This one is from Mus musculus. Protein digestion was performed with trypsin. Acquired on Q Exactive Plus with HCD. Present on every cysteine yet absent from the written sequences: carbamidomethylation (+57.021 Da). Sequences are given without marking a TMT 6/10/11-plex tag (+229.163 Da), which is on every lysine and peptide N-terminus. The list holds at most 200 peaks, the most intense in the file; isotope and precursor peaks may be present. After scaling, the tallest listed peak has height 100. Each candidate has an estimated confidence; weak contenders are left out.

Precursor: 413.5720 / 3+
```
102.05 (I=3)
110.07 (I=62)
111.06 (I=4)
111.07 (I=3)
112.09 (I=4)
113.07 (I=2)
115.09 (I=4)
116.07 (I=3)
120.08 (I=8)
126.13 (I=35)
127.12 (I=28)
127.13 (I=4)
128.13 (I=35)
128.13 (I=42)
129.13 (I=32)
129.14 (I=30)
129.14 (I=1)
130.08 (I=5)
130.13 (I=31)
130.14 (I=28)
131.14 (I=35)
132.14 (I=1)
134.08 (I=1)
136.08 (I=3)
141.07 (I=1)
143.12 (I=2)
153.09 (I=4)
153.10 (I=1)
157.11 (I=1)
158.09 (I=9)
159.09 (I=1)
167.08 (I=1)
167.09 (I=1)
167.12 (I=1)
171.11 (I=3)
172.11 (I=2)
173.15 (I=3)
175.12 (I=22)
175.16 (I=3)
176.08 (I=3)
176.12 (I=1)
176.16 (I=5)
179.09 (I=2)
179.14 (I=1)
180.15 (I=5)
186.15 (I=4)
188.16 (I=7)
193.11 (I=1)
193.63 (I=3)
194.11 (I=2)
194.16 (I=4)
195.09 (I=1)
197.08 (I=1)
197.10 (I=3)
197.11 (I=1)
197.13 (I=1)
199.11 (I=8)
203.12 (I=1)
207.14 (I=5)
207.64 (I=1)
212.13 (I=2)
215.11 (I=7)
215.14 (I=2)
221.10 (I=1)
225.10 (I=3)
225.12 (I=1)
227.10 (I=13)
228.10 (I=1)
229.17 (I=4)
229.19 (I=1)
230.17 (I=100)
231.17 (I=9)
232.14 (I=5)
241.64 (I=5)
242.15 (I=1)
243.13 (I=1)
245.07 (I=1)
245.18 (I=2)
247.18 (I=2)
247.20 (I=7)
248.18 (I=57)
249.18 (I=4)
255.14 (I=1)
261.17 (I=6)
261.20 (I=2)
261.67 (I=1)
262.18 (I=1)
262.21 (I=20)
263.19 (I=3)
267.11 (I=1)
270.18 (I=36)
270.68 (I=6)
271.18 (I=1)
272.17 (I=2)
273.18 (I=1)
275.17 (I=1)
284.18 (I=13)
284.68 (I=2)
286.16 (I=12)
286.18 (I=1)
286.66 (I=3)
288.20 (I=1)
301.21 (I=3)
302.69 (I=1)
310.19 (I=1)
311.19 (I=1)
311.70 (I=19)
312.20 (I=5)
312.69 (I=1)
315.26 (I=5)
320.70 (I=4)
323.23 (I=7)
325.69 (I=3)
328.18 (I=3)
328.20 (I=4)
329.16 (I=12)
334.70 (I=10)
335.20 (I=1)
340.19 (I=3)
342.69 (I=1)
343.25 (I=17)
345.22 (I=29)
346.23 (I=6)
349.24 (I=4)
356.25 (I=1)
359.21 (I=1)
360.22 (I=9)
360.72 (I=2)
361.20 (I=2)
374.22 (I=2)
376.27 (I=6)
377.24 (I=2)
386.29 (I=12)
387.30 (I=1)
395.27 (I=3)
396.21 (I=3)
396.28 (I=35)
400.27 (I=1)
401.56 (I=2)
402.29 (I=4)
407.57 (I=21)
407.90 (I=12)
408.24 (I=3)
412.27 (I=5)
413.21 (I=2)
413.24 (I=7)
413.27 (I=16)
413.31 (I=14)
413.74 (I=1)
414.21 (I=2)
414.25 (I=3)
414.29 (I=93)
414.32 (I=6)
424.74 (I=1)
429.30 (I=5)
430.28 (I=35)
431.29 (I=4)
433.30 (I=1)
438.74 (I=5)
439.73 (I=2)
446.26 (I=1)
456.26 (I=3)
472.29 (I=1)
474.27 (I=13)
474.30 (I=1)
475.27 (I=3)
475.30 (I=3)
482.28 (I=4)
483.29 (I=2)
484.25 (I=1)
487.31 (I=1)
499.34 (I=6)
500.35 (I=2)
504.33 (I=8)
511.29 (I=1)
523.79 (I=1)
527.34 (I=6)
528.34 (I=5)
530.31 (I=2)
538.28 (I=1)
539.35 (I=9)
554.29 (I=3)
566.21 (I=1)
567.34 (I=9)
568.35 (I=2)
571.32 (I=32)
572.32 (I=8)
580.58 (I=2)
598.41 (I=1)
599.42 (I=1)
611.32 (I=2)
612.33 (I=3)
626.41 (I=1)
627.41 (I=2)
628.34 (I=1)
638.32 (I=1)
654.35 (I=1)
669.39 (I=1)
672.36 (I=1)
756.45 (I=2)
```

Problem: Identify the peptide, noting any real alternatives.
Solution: LSHTPELGR (almost certain)

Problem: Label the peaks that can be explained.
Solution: 102.05: immonium E; 110.07: immonium H; 111.07: immonium H M+1; 112.09: immonium R-NH3; 126.13: tag reporter; 127.12: tag reporter; 127.13: tag reporter; 128.13: tag reporter; 128.13: tag reporter; 129.13: tag reporter; 129.14: tag reporter; 129.14: tag reporter; 130.13: tag reporter; 130.14: tag reporter; 131.14: tag reporter; 132.14: tag reporter M+1; 157.11: y1-H2O; 158.09: y1-NH3; 175.12: y1; 176.12: y1 M+1; 215.11: y2-NH3; 230.17: cleaved tag; 231.17: cleaved tag M+1; 232.14: y2; 275.17: b3-H2O^2; 284.18: b3^2; 284.68: b3^2 M+1; 286.16: y5^2; 286.66: y5^2 M+1; 315.26: a1; 325.69: b4-H2O^2; 328.20: y3-NH3; 334.70: b4^2; 335.20: b4^2 M+1; 340.19: int(PEL); 343.25: b1; 345.22: y3; 346.23: y3 M+1; 374.22: b5-H2O^2; 396.21: y7-H2O^2; 402.29: a2; 407.57: precursor-H2O^3; 407.90: precursor-H2O^3 M+1; 408.24: precursor-H2O^3 M+2; 430.28: b2; 431.29: b2 M+1; 438.74: b6-H2O^2; 439.73: y8-H2O^2; 456.26: y4-H2O; 474.27: y4; 475.27: y4 M+1; 523.79: b8-H2O^2; 539.35: a3; 554.29: y5-NH3; 567.34: b3; 568.35: b3 M+1; 571.32: y5; 572.32: y5 M+1; 654.35: y6-H2O; 672.36: y6

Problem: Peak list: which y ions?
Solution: y1, y2, y3, y4, y5 and y6.

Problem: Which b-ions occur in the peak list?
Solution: b1, b2, b3 and b4.